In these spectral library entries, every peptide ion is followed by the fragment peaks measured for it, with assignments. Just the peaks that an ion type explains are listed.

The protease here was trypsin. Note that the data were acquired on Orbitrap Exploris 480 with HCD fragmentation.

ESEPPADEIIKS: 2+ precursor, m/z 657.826
> 102.055 20.5 a1
> 189.087 4.7 a2
> 199.072 20.3 b2-H2O
> 217.082 5.4 b2
> 227.103 5.5 int. EP
> 234.145 18.1 y2
> 242.186 7.0 int. IK
> 328.115 13.4 b3-H2O
> 347.230 3.6 y3
> 381.178 5.8 int. PPAD
> 436.741 11.1 y8^2+
> 485.267 100.0 y9^2+
> 510.220 5.7 int. PPADE
> 526.251 4.5 int. PADEI
> 623.304 15.3 int. PPADEI
> 639.338 6.1 int. PADEII
> 775.420 4.1 y7
> 872.474 35.7 y8
> 969.527 69.3 y9
Confidence in the match: secure

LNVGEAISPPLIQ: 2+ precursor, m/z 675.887
> 130.050 41.0 y1-NH3
> 147.076 100.0 y1
> 228.135 23.6 b2
> 242.151 11.2 y2-H2O
> 260.161 42.6 y2
> 308.198 13.1 int. PPL
> 421.282 22.3 int. PPLI
> 470.302 14.8 y4
> 567.357 80.6 y5
> 584.307 20.0 b6
> 654.388 21.4 y6
> 680.366 13.5 b7-NH3
> 697.388 11.0 b7
> 766.411 16.7 b8-H2O
> 767.405 14.1 b8-NH3
> 784.422 18.0 b8
> 881.477 6.5 b9
> 1074.577 6.5 b11-NH3
> 1091.614 20.9 b11
Confidence in the match: secure

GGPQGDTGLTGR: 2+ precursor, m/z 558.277
> 198.125 5.4 int. PQ-CO
> 212.104 9.1 b3
> 226.119 30.0 int. PQ
> 333.188 7.8 y3
> 340.162 5.5 b4
> 380.155 5.6 b5-NH3
> 492.741 36.4 y10-NH3^2+
> 501.255 97.8 y10^2+
> 503.294 13.4 y5
> 529.766 7.5 y11^2+
> 604.343 30.7 y6
> 719.369 20.0 y7
> 758.377 5.5 y8-H2O
> 776.391 100.0 y8
> 887.424 12.7 y9-NH3
> 904.449 23.9 y9
Confidence in the match: secure

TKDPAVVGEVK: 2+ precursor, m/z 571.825
> 129.102 92.1 y1-H2O
> 147.113 9.6 y1
> 212.141 8.1 b2-H2O
> 230.150 37.0 b2
> 246.179 12.5 y2
> 327.167 8.0 b3-H2O
> 345.178 52.9 b3
> 383.194 9.0 int. DPAV
> 432.244 14.3 y4
> 531.315 16.1 y5
> 553.301 7.3 int. PAVVGE
> 701.422 8.4 y7
> 798.473 100.0 y8
> 897.477 6.3 b9
> 913.500 75.2 y9
Confidence in the match: secure